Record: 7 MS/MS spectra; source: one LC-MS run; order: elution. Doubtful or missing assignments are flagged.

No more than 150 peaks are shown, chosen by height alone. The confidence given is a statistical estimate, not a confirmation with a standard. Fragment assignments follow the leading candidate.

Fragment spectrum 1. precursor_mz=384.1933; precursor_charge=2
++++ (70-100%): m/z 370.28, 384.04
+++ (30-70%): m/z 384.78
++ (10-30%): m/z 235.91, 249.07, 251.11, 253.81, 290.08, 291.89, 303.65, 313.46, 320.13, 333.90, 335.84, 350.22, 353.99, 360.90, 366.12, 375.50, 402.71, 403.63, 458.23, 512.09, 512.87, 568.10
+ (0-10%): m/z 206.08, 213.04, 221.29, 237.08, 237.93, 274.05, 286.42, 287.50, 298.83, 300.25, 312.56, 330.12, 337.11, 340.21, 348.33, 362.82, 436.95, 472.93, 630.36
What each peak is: none made
Top hit: unassigned

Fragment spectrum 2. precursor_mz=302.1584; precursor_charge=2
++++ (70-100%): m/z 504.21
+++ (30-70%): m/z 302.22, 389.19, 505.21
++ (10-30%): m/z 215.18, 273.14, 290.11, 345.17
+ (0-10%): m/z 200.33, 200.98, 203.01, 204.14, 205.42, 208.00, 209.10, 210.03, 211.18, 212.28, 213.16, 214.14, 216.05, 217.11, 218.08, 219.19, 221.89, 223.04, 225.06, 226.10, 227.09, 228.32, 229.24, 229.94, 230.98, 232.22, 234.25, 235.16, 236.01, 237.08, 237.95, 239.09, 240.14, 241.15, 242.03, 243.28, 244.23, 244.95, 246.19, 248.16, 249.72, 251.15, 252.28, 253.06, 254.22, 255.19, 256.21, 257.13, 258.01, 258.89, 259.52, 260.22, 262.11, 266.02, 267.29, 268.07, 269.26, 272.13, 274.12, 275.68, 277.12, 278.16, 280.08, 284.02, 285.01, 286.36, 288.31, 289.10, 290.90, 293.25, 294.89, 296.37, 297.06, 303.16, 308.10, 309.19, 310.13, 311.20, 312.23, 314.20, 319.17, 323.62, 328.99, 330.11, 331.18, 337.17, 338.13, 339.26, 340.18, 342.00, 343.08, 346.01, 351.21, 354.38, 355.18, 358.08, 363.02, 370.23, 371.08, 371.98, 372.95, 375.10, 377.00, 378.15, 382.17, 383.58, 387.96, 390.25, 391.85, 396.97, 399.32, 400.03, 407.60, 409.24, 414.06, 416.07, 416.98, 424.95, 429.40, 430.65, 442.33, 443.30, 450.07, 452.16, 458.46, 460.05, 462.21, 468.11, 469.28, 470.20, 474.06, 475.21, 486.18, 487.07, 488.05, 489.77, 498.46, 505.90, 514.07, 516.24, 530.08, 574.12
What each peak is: none made
Top hit: no confident match

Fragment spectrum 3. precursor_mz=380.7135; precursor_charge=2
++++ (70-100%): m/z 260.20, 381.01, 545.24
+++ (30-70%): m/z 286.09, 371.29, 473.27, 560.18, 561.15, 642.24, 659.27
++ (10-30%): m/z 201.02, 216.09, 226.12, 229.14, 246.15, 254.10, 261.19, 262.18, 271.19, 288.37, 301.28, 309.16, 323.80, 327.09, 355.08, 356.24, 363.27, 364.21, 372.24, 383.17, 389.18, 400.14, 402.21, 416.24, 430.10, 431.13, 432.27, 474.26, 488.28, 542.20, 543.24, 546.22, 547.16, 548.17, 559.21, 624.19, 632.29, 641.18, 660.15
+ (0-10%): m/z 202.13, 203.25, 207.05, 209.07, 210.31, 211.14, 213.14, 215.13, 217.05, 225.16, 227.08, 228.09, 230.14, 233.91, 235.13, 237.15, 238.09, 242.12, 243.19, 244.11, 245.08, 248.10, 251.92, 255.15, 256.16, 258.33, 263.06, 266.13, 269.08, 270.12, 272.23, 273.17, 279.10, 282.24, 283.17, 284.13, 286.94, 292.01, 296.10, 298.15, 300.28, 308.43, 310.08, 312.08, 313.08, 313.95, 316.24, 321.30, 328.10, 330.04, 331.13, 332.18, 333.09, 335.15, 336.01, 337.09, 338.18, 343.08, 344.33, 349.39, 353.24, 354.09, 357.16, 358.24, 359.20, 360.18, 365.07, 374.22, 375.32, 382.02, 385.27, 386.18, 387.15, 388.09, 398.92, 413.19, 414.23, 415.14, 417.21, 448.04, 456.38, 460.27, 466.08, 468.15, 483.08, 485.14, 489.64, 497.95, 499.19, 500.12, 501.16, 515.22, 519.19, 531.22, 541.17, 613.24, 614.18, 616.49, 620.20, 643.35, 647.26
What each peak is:
260.20  y2
389.18  y3
488.28  y4
545.24  y5
659.27  y6
216.09  b2
501.16  b5
242.12  y2-H2O
355.08  b4-NH3
245.08  a3
273.17  b3 or y5^2+
546.22  y5 13C
660.15  y6 13C
Top hit: TNGVEIK (good)
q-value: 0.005

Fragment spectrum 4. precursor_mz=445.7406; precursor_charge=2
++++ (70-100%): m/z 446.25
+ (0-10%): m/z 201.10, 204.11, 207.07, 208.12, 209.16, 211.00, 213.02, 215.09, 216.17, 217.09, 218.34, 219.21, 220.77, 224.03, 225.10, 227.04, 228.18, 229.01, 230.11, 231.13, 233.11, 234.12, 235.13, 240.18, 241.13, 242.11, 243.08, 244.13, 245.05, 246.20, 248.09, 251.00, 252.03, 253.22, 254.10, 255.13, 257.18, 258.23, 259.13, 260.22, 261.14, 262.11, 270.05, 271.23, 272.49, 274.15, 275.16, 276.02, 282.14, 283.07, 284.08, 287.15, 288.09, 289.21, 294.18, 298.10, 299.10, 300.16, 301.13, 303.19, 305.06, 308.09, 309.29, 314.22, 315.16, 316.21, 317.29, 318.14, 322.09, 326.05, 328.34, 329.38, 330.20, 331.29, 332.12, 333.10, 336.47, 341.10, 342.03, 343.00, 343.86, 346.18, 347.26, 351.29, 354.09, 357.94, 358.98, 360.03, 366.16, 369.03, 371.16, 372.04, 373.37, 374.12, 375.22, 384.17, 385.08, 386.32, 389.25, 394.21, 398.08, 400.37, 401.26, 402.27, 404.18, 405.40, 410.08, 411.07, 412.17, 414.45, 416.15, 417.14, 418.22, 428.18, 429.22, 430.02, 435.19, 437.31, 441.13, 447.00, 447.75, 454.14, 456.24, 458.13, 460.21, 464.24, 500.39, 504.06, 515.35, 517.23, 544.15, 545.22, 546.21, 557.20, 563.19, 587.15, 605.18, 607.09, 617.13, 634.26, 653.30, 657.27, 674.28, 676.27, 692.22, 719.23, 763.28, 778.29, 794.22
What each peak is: none made
Top hit: unidentified

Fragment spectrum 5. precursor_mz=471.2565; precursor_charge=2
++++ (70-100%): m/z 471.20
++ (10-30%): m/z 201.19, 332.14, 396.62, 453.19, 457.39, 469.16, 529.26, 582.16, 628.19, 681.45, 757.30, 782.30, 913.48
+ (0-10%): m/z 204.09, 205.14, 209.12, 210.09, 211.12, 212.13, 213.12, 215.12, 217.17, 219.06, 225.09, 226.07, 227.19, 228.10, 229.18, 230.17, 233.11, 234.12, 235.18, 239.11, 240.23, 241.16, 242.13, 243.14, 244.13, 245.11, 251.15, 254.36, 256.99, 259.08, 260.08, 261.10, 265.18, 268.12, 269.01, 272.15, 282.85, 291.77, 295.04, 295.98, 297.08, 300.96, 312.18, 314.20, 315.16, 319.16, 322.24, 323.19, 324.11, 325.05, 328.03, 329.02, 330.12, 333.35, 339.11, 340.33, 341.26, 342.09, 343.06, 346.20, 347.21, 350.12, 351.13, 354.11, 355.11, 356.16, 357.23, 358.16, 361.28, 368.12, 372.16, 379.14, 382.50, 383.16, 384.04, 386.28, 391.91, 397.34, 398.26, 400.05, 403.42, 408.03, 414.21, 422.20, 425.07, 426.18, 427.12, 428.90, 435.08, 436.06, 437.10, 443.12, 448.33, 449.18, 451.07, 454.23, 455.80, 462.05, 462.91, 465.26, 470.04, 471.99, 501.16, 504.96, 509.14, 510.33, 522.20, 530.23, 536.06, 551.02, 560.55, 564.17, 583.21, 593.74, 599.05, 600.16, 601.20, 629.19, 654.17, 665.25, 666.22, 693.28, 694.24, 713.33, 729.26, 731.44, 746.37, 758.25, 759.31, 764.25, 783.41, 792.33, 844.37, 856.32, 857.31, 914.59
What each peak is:
261.10  y2
358.16  y3
457.39  y4
229.18  y4^2+
628.19  y6
757.30  y7
379.14  y7^2+
314.20  b3
681.45  b7
629.19  y6 13C
758.25  y7 13C
Top hit: IAEGNVPNK (speculative)

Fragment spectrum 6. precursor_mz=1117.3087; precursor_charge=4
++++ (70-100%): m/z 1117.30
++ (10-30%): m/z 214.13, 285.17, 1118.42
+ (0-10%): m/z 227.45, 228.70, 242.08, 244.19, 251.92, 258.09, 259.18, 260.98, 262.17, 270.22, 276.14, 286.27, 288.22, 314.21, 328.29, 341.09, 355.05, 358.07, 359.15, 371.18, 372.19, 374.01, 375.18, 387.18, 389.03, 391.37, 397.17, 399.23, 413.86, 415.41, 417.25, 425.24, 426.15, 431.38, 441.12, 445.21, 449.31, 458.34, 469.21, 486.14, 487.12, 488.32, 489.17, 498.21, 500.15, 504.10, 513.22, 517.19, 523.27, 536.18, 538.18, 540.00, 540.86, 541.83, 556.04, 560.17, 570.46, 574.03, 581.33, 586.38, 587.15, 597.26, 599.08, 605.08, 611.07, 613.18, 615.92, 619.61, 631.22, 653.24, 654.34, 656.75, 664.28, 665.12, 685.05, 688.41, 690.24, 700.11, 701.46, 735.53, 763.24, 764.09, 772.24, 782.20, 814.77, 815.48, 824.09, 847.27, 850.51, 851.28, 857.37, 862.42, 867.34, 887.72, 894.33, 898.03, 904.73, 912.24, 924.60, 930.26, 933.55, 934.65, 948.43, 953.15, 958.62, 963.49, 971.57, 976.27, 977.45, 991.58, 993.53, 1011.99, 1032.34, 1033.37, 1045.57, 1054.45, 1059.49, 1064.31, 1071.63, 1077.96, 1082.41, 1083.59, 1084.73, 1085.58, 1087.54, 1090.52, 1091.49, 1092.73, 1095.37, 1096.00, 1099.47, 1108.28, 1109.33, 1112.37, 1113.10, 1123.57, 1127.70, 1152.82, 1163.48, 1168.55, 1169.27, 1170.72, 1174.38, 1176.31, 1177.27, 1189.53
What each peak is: none made
Top hit: unidentified

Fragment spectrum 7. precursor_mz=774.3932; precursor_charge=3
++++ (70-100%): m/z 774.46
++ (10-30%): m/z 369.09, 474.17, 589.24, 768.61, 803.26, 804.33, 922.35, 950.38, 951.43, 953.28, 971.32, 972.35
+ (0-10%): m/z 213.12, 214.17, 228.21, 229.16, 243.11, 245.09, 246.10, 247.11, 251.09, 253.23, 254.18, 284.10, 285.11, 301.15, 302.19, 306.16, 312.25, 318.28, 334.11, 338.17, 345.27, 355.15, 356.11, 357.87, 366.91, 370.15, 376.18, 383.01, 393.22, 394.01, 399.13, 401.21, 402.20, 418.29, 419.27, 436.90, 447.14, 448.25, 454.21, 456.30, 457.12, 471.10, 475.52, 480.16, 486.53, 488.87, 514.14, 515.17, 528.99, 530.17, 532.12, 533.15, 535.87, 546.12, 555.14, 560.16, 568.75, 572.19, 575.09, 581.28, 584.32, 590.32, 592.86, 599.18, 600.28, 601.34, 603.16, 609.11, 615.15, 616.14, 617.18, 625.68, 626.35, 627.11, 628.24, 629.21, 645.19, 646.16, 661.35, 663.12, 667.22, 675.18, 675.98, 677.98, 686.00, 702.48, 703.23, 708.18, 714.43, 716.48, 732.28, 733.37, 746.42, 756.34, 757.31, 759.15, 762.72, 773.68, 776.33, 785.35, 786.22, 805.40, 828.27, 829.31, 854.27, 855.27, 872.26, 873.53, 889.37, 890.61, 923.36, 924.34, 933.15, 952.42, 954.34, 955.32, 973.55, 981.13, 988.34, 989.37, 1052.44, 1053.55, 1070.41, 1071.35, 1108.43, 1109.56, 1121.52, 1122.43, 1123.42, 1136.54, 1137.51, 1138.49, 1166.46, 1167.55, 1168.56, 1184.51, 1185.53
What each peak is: none made
Top hit: unknown

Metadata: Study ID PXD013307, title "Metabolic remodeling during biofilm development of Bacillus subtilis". The sample comes from Bacillus subtilis subsp. subtilis NCIB 3610 = ATCC 6051 = DSM 10. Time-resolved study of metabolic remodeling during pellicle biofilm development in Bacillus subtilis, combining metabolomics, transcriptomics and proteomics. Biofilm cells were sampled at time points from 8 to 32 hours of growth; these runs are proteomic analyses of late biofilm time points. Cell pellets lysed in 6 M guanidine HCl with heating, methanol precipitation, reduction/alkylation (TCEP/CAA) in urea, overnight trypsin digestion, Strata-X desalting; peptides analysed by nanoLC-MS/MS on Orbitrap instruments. Recorded for this sample: strain: NCIB 3610; material: pellicle biofilm cells; time: 32 h. Digestion: trypsin. The experiment used HCD for fragmentation. Fragment m/z values are accurate only to about 0.5.